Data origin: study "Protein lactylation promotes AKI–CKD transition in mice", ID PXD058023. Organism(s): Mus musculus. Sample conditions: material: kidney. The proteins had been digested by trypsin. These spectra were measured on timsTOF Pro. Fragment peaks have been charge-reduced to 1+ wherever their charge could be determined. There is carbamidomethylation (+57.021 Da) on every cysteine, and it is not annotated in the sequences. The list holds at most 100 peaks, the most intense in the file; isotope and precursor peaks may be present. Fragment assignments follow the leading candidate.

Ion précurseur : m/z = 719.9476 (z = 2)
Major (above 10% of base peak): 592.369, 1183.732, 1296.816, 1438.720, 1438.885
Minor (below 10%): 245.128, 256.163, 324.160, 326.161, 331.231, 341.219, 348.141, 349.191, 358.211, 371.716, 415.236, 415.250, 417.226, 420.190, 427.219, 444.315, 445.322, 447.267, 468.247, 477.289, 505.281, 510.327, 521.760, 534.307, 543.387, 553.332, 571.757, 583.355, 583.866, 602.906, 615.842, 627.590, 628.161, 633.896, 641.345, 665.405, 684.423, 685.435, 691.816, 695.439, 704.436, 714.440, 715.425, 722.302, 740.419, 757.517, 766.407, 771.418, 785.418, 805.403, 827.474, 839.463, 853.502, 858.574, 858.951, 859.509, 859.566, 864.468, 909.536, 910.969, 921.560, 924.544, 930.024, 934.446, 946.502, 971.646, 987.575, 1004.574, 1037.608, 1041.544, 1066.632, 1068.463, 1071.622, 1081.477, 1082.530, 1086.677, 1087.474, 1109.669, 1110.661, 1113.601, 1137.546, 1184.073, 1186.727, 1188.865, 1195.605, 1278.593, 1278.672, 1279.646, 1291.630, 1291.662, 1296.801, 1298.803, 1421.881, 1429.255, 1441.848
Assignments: 331.231 y(3)+ | 444.315 y(4)+ | 543.387 y(5)+ | 757.517 y(6)+ | 858.574 y(7)+ | 971.646 y(8)+ | 1086.677 y(9)+ | 1183.732 y(10)+ | 592.369 y(10)++ | 1296.816 y(11)+ | 684.423 y(12)++ | 256.163 b(3)+ | 468.247 b(5)+ | 583.355 y(10)-H2O++ | 1438.885 parent+ | 427.219 int. PDLT | 740.419 int. PDLTK[hydroxyisobutyryl]V
Proposed sequence: AALPDLTK[hydroxyisobutyryl]VIALK
Estimated probability: 0.90
PTMs: hydroxyisobutyrylation on K8; Molecular formula: C67H119N15O19; Precursor mass error: -0.0 ppm; Intensity explained: 60%; Cleavages seen: 10 of 12; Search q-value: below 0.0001; Protein's organism: Mus musculus; Observed mass: 1437.881 Da